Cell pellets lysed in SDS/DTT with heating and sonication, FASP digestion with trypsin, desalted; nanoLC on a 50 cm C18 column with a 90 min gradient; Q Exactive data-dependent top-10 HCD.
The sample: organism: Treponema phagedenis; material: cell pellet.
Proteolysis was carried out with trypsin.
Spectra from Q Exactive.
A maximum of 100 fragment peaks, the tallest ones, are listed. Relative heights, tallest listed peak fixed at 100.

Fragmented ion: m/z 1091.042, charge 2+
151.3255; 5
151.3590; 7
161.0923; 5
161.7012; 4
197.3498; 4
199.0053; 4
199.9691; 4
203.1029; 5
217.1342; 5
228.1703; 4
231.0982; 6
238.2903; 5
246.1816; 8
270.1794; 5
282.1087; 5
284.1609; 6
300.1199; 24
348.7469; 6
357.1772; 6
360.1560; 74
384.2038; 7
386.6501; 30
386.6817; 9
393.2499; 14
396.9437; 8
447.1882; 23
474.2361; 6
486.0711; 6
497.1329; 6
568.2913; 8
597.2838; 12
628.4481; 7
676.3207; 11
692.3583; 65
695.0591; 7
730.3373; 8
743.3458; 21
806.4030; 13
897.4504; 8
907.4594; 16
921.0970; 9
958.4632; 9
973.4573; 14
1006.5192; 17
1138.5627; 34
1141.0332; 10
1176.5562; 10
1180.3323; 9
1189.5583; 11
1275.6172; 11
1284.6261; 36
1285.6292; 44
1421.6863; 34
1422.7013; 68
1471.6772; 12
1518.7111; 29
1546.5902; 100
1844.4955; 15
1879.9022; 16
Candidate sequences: {"TSLPFDVHFMVTNPSDFVK": "high"}
Formula: C101H149N23O29S
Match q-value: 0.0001
Precursor neutral mass: 2180.069 Da
Order not fixed by the main ion series: T1-L3, P4-V7, F9-M10, P14-D16, V18-K19
Fragment annotation:
- 161.0923: a2
- 228.1703: y2-H2O
- 246.1816: y2
- 282.1087: PSD-H2O internal
- 284.1609: b3-H2O
- 300.1199: PSD internal
- 360.1560: PFD internal
- 384.2038: VHF internal
- 393.2499: y3
- 447.1882: PSDF internal
- 692.3583: y6
- 743.3458: PFDVHF internal
- 806.4030: y7
- 897.4504: b8
- 907.4594: y8
- 1006.5192: y9
- 1284.6261: y11
- 1285.6292: y11 iso1
- 1421.6863: y12
- 1879.9022: y16